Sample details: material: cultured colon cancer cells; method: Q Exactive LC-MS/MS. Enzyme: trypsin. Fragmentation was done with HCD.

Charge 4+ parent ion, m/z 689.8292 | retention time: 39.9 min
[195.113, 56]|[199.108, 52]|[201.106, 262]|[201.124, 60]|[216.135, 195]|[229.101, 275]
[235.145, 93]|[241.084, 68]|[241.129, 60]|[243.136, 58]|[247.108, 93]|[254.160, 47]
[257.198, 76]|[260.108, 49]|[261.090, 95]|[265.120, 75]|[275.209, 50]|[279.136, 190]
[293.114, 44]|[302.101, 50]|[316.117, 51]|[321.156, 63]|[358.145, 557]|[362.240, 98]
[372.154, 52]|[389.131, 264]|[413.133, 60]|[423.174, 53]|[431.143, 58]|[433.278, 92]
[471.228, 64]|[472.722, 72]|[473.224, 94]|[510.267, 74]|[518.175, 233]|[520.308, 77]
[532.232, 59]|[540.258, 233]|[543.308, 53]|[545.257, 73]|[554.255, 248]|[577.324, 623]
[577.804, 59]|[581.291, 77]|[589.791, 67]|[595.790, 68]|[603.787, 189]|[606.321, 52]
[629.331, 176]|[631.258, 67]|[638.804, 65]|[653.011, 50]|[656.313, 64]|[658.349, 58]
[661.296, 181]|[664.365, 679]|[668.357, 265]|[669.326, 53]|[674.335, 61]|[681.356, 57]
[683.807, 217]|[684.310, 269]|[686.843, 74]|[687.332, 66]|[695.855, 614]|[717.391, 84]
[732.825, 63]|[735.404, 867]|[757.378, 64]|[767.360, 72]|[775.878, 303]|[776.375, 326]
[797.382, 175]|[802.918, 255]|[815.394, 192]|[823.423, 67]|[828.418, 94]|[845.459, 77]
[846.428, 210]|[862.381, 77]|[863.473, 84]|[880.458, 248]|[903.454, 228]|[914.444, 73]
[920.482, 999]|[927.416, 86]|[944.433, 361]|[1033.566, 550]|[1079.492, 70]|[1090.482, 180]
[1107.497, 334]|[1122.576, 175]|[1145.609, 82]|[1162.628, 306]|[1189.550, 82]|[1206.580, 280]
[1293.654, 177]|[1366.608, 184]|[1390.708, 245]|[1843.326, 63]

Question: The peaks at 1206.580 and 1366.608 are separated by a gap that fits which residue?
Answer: The step is 160.028; cysteine (C) with carbamidomethylation has residue mass 160.031 and matches it.

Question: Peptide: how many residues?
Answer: It contains 25 residues.

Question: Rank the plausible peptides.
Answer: KKQEDGEEYVC[Carbamidomethyl]PMELGQASGSASKK (prob. 99%)

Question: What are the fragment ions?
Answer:
201.106,internal-PM-CO
216.135,internal-SK
229.101,internal-PM
243.136,internal-EL
257.198,b2
260.108,internal-VC[Carbamidomethyl]
261.090,internal-ME
265.120,internal-EY-CO
275.209,y2
293.114,internal-EY
302.101,internal-EDG
316.117,internal-GEE
358.145,internal-PME
362.240,y3
389.131,internal-C[Carbamidomethyl]PM
423.174,internal-YVC[Carbamidomethyl]
431.143,internal-EDGE
433.278,y4
471.228,internal-PMEL
472.722,b8++
518.175,internal-C[Carbamidomethyl]PME
520.308,y5
532.232,b13+++
554.255,b9++
577.324,y6
603.787,b10++
629.331,b5
638.804,y13-NH3++
656.313,internal-PMELGQ
664.365,y7
669.326,b6-NH3
683.807,b11++
684.310,b11++ isotope
686.843,y14-H2O++
687.332,y14-NH3++
695.855,y14++
717.391,y8-H2O
735.404,y8
767.360,y15-NH3++
775.878,y15++
776.375,y15++ isotope
797.382,b7-H2O
815.394,b7
845.459,y9-H2O
846.428,y9-NH3
862.381,b14++
863.473,y9
903.454,y10-NH3
920.482,y10
927.416,b8-NH3
944.433,b8
1033.566,y11
1090.482,b19++
1107.497,b9
1162.628,y12
1189.550,b10-NH3
1206.580,b10
1293.654,y13
1366.608,b11
1390.708,y14